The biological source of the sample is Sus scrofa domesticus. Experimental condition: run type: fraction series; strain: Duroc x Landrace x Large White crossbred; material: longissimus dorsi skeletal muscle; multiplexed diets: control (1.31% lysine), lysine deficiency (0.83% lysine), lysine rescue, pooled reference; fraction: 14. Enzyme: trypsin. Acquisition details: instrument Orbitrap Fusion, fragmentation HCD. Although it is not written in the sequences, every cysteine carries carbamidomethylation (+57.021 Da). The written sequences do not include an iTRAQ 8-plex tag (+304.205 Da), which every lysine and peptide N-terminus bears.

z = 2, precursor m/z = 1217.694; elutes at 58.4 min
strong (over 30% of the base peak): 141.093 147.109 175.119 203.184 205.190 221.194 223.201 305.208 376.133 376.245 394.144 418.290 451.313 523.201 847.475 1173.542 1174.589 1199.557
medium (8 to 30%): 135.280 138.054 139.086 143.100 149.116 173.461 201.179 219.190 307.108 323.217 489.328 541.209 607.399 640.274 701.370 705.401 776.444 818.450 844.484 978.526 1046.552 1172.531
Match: AITDAAMMAEELKK
Probability: 0.99
Molecular formula: C85[13C]21H184N25[15N]3O31S2
Monoisotopic mass: 2433.3739 Da
Share of listed intensity explained: 25%
Backbone bonds with an ion: 7 of 13
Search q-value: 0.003
Observed mass: 2433.373 Da
Residues the ladder does not order: T3-D4, M8-K13
Marked peaks:
y1	451.31
b1	376.25
b2	489.33
b4	705.40
b5	776.44
b6	847.48
b7	978.53
intact tag	305.21